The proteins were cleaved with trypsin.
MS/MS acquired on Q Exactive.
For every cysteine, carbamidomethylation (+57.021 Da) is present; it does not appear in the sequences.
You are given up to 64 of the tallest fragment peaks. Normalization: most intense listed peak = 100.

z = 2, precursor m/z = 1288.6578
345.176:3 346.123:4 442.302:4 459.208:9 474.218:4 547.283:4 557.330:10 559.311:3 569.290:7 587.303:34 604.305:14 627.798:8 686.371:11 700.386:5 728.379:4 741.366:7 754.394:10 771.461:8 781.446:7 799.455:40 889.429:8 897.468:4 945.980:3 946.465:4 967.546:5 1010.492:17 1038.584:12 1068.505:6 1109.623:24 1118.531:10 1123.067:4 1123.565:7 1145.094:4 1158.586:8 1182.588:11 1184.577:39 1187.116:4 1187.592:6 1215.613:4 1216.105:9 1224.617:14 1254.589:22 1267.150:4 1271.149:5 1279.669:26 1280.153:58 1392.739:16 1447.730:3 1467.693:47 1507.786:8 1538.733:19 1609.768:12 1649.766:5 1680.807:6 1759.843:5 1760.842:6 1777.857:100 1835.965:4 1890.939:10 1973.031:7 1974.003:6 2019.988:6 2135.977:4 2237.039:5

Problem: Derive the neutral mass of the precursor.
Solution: First m/z − 1.00728, then × 2: 2575.301 Da.

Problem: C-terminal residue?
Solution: K, lysine.

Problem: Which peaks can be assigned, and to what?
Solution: 345.18 = KTD internal, 346.12 = TDE internal, 442.30 = b4, 459.21 = TDEL internal, 474.22 = KTDE internal, 547.28 = y6, 557.33 = b5, 604.31 = y7, 686.37 = b6, 741.37 = y8, 771.46 = a7, 781.45 = b7-H2O, 799.46 = b7, 889.43 = y19++, 945.98 = y20++, 967.55 = b9, 1010.49 = y21++, 1038.58 = b10, 1109.62 = b11, 1118.53 = y23++, 1123.07 = b22++, 1123.57 = b22++ M+1, 1158.59 = b23++, 1182.59 = y24++, 1184.58 = y12, 1215.61 = b25++, 1216.11 = b25++ M+1, 1280.15 = precursor-NH3++, 1392.74 = b14, 1467.69 = y15, 1538.73 = y16, 1609.77 = y17, 1680.81 = y18, 1759.84 = y19-H2O, 1760.84 = y19-NH3, 1777.86 = y19, 1835.97 = b18, 1890.94 = y20, 2019.99 = y21

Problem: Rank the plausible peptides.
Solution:
1) VIKTDELPAAAPADSAREHGSQAGGK	0.99

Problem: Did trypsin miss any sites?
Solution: The number of missed sites is 2: after K3 and R17.

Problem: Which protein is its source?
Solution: Clustered mitochondria protein homolog (Cluh, A0A0R4J140, Mus musculus), residues 2 to 27.